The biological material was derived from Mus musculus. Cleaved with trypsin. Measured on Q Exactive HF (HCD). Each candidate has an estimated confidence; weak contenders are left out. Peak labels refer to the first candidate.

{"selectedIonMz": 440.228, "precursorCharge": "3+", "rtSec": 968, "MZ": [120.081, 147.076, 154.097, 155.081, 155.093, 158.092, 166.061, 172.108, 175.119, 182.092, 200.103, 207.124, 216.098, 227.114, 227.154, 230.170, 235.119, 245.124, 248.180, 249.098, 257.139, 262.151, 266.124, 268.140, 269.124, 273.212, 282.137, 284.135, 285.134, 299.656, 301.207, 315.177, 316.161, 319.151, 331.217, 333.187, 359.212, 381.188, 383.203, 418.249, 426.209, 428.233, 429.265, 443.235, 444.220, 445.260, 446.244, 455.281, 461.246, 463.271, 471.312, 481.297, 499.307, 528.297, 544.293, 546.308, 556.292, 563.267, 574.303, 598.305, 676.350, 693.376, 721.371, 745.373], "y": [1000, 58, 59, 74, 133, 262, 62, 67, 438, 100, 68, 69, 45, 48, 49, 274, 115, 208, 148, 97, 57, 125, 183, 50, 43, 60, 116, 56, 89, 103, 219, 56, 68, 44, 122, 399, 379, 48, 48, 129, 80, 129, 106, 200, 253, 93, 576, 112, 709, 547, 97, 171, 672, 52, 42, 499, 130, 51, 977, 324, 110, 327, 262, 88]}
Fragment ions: 175.12: y1 +R, 262.15: y2 +S, 333.19: y3 +A, 461.25: y4 +Q, 598.31: y5 +H, 299.66: y5^2+, 745.37: y6 +F, 359.21: b1 +[TMT6plex]-E, 446.24: b2 +S, 574.30: b3 +Q, 721.37: b4 +F, 158.09: y1-NH3, 245.12: y2-NH3, 315.18: y3-H2O, 316.16: y3-NH3, 443.24: y4-H2O, 444.22: y4-NH3, 428.23: b2-H2O, 556.29: b3-H2O, 331.22: a1, 418.25: a2, 546.31: a3, 693.38: a4, 172.11: internal QA-CO, 200.10: internal QA, 216.10: internal SQ, 257.14: internal FH-CO, 266.12: internal HQ, 285.13: internal FH, 120.08: Imm-F, 230.17: cleaved tag
Peptide call: [TMT6plex]-ESQFHQASR [99%]
Modifications: a TMT 6/10/11-plex tag on the N-terminus | Chemical formula: C53[13C]4H88N17[15N]O18 | Theoretical neutral mass: 1317.6629 Da | Backbone bonds with an ion: 8 of 8 | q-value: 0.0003 | Taxon: Mus musculus | Precursor neutral mass: 1317.662 Da